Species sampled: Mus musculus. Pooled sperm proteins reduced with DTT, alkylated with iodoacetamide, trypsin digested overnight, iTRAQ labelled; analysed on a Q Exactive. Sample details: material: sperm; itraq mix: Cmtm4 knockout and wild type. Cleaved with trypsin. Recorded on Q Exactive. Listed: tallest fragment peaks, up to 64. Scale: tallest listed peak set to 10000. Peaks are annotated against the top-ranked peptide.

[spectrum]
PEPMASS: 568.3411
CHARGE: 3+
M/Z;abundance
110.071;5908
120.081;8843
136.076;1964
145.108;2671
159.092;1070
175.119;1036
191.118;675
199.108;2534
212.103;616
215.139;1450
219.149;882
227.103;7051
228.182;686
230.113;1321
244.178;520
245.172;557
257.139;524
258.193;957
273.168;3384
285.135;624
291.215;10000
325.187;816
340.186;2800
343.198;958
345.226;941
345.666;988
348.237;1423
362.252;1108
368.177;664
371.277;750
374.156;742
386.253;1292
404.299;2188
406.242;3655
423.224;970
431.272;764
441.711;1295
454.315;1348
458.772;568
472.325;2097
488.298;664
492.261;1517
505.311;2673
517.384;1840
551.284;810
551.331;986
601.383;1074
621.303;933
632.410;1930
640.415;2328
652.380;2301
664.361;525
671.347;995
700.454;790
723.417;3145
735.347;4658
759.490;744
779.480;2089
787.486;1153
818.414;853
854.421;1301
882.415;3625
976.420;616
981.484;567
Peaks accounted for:
imm(H): 110.071
imm(F): 120.081
whole tag: 145.108
b1: 258.193
y1: 291.215
b2: 371.277
y2: 404.299
b3-H2O: 454.315
y6²⁺: 458.772
b3: 472.325
y3: 517.384
y4: 632.410
b5: 640.415
y11²⁺: 723.417
a6: 759.490
y5: 779.480
b6: 787.486
Rank 1: [+144.1021]-LLTPAFHFDILK[+144.1021]
Conf.: 0.99
Chemical formula: C78[13C]6H131N17[15N]2O18 | Matched intensity: 42% | Bonds covered: 10 of 11 | Precursor neutral mass: 1702.001 Da | Order taken from the database: P4-A5